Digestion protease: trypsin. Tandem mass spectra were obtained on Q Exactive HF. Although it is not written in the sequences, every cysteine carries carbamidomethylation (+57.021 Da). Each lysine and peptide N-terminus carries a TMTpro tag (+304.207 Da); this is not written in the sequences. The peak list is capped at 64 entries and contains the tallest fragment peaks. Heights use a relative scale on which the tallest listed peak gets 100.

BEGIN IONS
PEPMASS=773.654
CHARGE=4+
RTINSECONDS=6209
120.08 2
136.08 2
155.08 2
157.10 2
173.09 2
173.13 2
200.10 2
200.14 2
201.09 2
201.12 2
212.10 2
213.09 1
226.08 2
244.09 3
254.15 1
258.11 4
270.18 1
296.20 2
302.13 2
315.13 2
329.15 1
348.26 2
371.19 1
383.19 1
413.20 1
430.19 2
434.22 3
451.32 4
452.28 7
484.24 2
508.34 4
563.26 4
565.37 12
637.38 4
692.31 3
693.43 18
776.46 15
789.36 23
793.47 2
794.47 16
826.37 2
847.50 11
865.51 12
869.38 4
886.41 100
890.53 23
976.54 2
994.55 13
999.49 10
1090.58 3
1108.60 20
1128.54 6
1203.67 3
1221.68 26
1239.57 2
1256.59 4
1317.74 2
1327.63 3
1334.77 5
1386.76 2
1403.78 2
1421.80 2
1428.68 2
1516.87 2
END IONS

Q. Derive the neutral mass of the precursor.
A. By the relation M = (m/z − 1.00728) × 4, M is 3090.587 Da.

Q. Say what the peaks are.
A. 434.22 = y4; 563.26 = y5; 692.31 = y6; 789.36 = y7; 886.41 = y8; 999.49 = y9; 1128.54 = y10; 1256.59 = y11; 1327.63 = y12; 1428.68 = y13; 452.28 = b1; 565.37 = b2; 693.43 = b3; 794.47 = b4; 865.51 = b5; 994.55 = b6; 1108.60 = b7; 1221.68 = b8; 1334.77 = b9; 1421.80 = b10; 869.38 = y8-17; 1239.57 = y11-17; 776.46 = b4-18; 847.50 = b5-18; 976.54 = b6-18; 1090.58 = b7-18; 1203.67 = b8-18; 1317.74 = b9-17; 1403.78 = b10-18; 1516.87 = b11-18; 155.08 = internal-TA-18; 173.09 = internal-TA; 173.13 = internal-LS-28; 200.10 = internal-AQ; 201.09 = internal-AE; 201.12 = internal-LS; 226.08 = internal-EN-18; 244.09 = internal-EN; 258.11 = internal-QE; 302.13 = internal-TAE; 315.13 = internal-AEN; 329.15 = internal-AQE; 371.19 = internal-QEL; 430.19 = internal-QTAE; 120.08 = imm(F)

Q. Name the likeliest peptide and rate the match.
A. FLQTAENILSLETAQELPPEEAMGR
Probability correct: 99%

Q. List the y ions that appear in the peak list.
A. y4, y5, y6, y7, y8, y9, y10, y11, y12 and y13.

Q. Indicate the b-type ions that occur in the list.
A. b1, b2, b3, b4, b5, b6, b7, b8, b9 and b10.

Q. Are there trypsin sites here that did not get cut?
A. There are none.

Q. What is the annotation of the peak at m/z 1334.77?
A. m/z 1334.77 = b9; the first 9 residues (FLQTAENIL), charge 1+.